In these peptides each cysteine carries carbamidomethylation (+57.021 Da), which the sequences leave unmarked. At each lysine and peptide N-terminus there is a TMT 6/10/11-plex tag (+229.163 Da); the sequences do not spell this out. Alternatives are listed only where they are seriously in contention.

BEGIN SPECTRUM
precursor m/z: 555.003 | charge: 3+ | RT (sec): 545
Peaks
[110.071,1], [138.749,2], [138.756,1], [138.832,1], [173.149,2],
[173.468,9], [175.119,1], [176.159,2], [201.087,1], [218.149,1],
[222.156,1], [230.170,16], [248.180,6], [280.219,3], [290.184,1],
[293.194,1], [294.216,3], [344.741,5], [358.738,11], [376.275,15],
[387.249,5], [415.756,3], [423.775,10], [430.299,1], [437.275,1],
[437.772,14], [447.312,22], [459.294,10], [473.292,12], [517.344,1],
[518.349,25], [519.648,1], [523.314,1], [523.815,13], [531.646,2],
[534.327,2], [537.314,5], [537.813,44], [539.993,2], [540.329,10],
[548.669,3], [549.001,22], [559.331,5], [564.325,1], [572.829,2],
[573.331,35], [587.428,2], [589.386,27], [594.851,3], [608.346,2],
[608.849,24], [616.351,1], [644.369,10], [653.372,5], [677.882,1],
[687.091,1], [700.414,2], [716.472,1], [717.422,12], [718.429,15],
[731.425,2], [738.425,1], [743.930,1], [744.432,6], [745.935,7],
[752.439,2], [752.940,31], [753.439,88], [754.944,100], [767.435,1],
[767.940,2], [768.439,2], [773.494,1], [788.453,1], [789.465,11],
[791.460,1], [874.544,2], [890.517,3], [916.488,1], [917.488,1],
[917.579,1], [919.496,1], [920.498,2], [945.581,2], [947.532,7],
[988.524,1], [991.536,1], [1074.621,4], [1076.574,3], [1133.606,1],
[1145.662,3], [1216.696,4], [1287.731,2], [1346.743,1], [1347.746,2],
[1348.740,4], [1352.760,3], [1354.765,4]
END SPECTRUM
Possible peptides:
  KEGTAEAAAK, almost certain, 99%
Calculated mass: 1661.9921 Da
Share of listed intensity explained: 47%
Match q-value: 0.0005
Organism: Chaetomium thermophilum
Precursor neutral mass: 1661.987 Da
Fragment assignments:
mz,ion
201.087,AE internal
230.170,intact tag
294.216,b1++
358.738,b2++
376.275,y1
387.249,b3++
437.772,b4++
447.312,y2
473.292,b5++
518.349,y3
537.813,b6++
549.001,precursor-H2O+++
564.325,b7-H2O++
573.331,b7++
587.428,b1
589.386,y4
608.849,b8++
644.369,b9++
700.414,y5-H2O
716.472,b2
718.429,y5
773.494,b3
789.465,y6
874.544,b4
890.517,y7
917.579,a5
945.581,b5
947.532,y8
1074.621,b6
1076.574,y9
1145.662,b7
1216.696,b8
1287.731,b9

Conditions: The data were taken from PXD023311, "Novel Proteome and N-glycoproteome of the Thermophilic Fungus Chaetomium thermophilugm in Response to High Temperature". This sample is of Thermochaetoides thermophila origin. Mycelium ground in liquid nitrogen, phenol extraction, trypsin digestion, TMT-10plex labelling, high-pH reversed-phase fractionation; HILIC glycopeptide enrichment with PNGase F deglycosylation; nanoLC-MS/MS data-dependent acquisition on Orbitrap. Sample conditions: strain: CGMCC 3.17990; material: mycelium; medium: CCM medium; time: 3 days growth; temperature: 30, 50 and 55 °C mixed in one TMT set; fraction: 16. Digestion was done with trypsin. The peptide ions were fragmented by HCD; the mass spectrometer was Q Exactive Plus.